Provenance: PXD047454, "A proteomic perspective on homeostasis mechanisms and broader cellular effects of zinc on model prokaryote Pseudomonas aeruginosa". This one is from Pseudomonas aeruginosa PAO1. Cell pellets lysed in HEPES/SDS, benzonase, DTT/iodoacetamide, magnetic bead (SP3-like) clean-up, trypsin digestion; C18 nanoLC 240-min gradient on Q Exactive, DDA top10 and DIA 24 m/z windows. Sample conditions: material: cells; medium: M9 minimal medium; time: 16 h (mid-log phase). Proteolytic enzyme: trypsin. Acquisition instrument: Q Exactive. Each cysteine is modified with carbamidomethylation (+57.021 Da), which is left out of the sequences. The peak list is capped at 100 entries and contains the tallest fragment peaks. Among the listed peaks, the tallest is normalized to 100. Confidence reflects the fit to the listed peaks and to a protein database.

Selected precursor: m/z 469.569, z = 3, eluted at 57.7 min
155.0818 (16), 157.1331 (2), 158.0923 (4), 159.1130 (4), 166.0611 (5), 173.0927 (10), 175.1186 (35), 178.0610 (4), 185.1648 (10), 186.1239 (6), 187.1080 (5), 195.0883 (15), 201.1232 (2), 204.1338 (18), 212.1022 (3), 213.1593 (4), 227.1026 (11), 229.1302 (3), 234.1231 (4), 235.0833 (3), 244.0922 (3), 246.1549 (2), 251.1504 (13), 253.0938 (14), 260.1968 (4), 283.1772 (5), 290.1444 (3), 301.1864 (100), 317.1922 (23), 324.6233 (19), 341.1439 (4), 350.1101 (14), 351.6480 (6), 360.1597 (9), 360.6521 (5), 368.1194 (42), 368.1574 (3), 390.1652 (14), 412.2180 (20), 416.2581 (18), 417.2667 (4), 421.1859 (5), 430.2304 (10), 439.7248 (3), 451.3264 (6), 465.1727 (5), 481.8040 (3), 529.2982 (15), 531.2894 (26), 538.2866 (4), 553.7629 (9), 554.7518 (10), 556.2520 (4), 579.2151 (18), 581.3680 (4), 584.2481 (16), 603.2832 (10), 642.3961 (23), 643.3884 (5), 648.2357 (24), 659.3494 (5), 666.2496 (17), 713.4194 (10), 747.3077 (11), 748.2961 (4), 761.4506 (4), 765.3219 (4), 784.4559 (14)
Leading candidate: HDDPNSVLVEPGK (0.99)
Chemical formula: C60H95N17O22 | Theoretical neutral mass: 1405.6838 Da | Share of listed intensity explained: 54% | Bonds covered: 10 of 12 | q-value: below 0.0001 | Source protein: Copper-resistant cuproprotein CopI (copI, Q9I036) | Residues: 133-145 | Precursor neutral mass: 1405.685 Da | Order not fixed by the main ion series: H1-D2, G12-K13
Interpreted peaks:
155.0818: int. PG
185.1648: int. VL-CO
186.1239: y2-H2O
187.1080: y2-NH3
204.1338: y2
212.1022: int. PN
213.1593: int. VL
227.1026: int. EP
235.0833: b2-H2O
253.0938: b2
283.1772: y3-H2O
301.1864: y3
324.6233: b6-H2O++
350.1101: b3-H2O
368.1194: b3
412.2180: y4-H2O
430.2304: y4
465.1727: b4
529.2982: y5
553.7629: b10++
579.2151: b5
648.2357: b6-H2O
666.2496: b6
747.3077: b7-H2O
748.2961: b7-NH3
765.3219: b7
Likely also present: GHPEYYQDVAAR [z=3] - y1 175.1186, b2 195.0883, y2 246.1549, y3 317.1922, b4 421.1859, y5 531.2894, b5 584.2481, y6 659.3494